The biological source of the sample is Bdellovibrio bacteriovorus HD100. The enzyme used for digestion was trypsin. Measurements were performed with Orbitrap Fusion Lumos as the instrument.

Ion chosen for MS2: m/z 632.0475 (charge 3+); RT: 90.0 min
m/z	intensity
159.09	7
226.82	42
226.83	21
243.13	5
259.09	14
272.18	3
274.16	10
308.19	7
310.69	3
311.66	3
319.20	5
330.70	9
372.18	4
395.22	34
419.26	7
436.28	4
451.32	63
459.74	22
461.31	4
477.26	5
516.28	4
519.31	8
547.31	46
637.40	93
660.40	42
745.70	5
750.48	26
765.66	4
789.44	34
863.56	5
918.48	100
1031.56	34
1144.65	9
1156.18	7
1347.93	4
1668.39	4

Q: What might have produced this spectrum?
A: (+304.21)-NQLEELLIWK(+304.21)
Estimated confidence: 99%

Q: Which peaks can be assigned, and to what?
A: b5 (918.48), y2 (637.40), y1 (451.32), b2 (547.31), b3 (660.40), b6 (1031.56), b4 (789.44), y3 (750.48), EE internal (259.09), b7 (1144.65), b1 (419.26), imm(W) (159.09), y4 (863.56), y2(2+) (319.20), LE internal (243.13), LEE internal (372.18), y2-NH3(2+) (310.69)

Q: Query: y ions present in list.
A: y1, y2, y3 and y4.